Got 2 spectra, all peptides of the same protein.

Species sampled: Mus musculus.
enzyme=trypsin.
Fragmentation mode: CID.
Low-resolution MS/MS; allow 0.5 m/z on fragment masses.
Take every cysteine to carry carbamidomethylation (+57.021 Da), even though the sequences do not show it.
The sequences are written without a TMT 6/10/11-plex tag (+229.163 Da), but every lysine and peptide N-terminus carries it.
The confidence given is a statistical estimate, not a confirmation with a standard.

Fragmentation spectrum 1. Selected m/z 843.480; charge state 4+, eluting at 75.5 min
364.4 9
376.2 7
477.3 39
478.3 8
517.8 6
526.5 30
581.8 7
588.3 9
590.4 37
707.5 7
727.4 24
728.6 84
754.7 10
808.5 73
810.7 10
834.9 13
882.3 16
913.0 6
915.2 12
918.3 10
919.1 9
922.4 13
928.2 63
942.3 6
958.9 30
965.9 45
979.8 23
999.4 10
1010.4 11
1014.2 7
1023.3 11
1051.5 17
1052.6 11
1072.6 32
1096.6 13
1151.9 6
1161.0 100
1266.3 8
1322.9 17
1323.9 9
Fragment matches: 376.2 is y1; 477.3 is y2; 590.4 is y3; 727.4 is y4; 364.4 is y4++; 1051.5 is y7; 526.5 is y7++; 707.5 is y10++; 958.9 is y14++; 810.7 is y17+++; 1010.4 is y23+++; 588.3 is b4; 942.3 is b7; 728.6 is b10++; 915.2 is b13++; 979.8 is b14++; 1023.3 is b15++; 1096.6 is b16++; 1161.0 is b17++; 1266.3 is b19++; 1322.9 is b20++; 928.2 is b21+++; 965.9 is b22+++; 999.4 is b23+++; 1014.2 is b15-H2O++; 478.3 is y2 isotope; 1052.6 is y7 isotope
Candidate sequences:
1) LSASPQEVGKPYLESFQPNLHITK, very high

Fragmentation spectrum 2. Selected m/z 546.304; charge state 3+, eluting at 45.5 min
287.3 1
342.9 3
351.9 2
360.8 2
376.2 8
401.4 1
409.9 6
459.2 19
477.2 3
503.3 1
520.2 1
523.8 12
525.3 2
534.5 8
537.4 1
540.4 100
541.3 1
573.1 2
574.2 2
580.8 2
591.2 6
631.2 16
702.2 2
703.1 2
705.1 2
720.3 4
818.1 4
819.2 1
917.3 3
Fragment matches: 376.2 is y1; 477.2 is y2; 591.2 is y3; 720.3 is y4; 818.1 is b6; 917.3 is b7; 631.2 is b10++; 702.2 is y4-H2O; 459.2 is b7++ or y2-H2O; 540.4 is parent-H2O+++
Candidate sequences:
1) GESAMLVENTK, very high

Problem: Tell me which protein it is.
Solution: Reticulon-4 (Rtn4, Q99P72).

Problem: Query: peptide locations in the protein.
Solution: GESAMLVENTK (294-304), LSASPQEVGKPYLESFQPNLHITK (765-788).

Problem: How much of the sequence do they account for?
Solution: Out of 1162 residues, 35; that is 3%.